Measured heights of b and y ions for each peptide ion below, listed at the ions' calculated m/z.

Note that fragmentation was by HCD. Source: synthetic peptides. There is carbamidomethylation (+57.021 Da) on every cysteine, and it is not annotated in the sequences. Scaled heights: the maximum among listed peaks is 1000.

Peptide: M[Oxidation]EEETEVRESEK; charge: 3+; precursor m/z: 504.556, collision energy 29
• 147.113:405 <y1>
• 276.155:132 <y2>
• 277.085:172 <b2>
• 324.669:69 <y5²⁺>
• 363.187:65 <y3>
• 374.203:629 <y6²⁺>
• 406.128:84 <b3>
• 438.725:203 <y7²⁺>
• 489.249:586 <y8²⁺>
• 492.230:25 <y4>
• 553.770:652 <y9²⁺>
• 618.291:1000 <y10²⁺>
• 648.331:100 <y5>
• 682.812:491 <y11²⁺>
• 747.400:55 <y6>
• 876.442:27 <y7>
• 977.490:110 <y8>
• 1106.532:24 <y9>

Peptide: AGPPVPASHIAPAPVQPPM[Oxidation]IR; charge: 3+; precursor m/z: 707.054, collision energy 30
• 129.066:15 <b2>
• 175.119:27 <y1>
• 226.119:129 <b3>
• 266.649:24 <y4²⁺>
• 288.203:20 <y2>
• 315.176:159 <y5²⁺>
• 323.171:66 <b4>
• 379.205:53 <y6²⁺>
• 407.714:16 <b9²⁺>
• 422.240:185 <b5>
• 464.256:21 <b10²⁺>
• 477.266:413 <y8²⁺>
• 499.775:53 <b11²⁺>
• 512.784:29 <y9²⁺>
• 532.291:95 <y4>
• 548.301:58 <b12²⁺>
• 561.310:225 <y10²⁺>
• 583.819:60 <b13²⁺>
• 590.330:22 <b7>
• 596.829:73 <y11²⁺>
• 629.344:1000 <y5>
• 632.346:79 <b14²⁺>
• 681.880:97 <b15²⁺>
• 721.900:20 <y13²⁺>
• 745.909:19 <b16²⁺>
• 757.403:344 <y6>
• 814.421:25 <b9>
• 849.461:312 <y16²⁺>
• 856.471:91 <y7>
• 927.505:56 <b10>
• 947.522:274 <y18²⁺>
• 953.524:401 <y8>
• 996.048:19 <y19²⁺>
• 998.542:230 <b11>
• 1024.559:88 <y20²⁺>
• 1024.561:88 <y9>
• 1121.614:380 <y10>
• 1166.632:278 <b13>
• 1192.651:172 <y11>
• 1362.753:24 <b15>

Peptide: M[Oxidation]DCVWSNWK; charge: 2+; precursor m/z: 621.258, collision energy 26
• 147.113:116 <y1>
• 263.070:347 <b2>
• 333.192:163 <y2>
• 423.100:353 <b3>
• 447.235:147 <y3>
• 490.226:69 <y7²⁺>
• 522.169:246 <b4>
• 534.267:630 <y4>
• 708.248:99 <b5>
• 720.346:1000 <y5>
• 795.280:25 <b6>
• 819.415:368 <y6>
• 909.323:31 <b7>
• 979.445:465 <y7>
• 1094.472:192 <y8>

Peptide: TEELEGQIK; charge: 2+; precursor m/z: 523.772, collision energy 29
• 147.113:68 <y1>
• 231.098:684 <b2>
• 260.197:80 <y2>
• 344.205:18 <y6²⁺>
• 360.140:207 <b3>
• 388.255:16 <y3>
• 445.277:297 <y4>
• 473.224:35 <b4>
• 574.320:355 <y5>
• 602.267:12 <b5>
• 687.404:406 <y6>
• 787.347:4 <b7>
• 816.446:1000 <y7>
• 900.431:3 <b8>
• 945.489:93 <y8>